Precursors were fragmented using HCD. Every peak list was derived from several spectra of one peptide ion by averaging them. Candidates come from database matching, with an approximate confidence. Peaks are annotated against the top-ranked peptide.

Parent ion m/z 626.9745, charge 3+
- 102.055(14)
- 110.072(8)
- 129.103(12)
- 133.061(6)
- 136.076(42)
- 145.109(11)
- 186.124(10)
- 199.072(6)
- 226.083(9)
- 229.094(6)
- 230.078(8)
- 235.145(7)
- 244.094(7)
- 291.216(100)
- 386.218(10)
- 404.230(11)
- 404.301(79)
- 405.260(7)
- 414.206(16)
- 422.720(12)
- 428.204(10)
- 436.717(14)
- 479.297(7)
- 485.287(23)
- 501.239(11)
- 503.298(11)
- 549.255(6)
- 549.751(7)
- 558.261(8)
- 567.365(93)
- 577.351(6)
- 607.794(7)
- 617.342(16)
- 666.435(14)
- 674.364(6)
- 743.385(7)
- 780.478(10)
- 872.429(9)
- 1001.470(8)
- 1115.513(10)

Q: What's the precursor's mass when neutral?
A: 1877.902 Da, calculated as (m/z − 1.00728) × 3.

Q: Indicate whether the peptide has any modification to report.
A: Yes, it bears an iTRAQ 4-plex tag on the N-terminus, phosphorylation on S7 and an iTRAQ 4-plex tag on K14.

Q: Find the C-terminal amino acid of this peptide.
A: That is lysine (K).

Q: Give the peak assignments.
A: 102.06 = E immonium; 136.08 = Y immonium; 145.11 = tag ion; 226.08 = int EN-H2O; 244.09 = int EN; 291.22 = y1; 386.22 = b3-H2O; 404.23 = b3; 404.30 = y2; 485.29 = b4-H2O; 503.30 = b4; 567.37 = y3; 617.34 = b5; 666.44 = y4; 674.36 = b6; 743.39 = b7-H3PO4; 780.48 = y5; 872.43 = b8-H3PO4; 1001.47 = b9-H3PO4; 1115.51 = b10-H3PO4

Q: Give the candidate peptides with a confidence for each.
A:
1. [iTRAQ4plex]-TASVNGS[Phospho]EENVYLK[iTRAQ4plex], 99%

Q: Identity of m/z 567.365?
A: m/z 567.365 is y3: the last 3 residues (YLK), charge 1+.

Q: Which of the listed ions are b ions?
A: b3, b4, b5 and b6.

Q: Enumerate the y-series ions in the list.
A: y1, y2, y3, y4 and y5.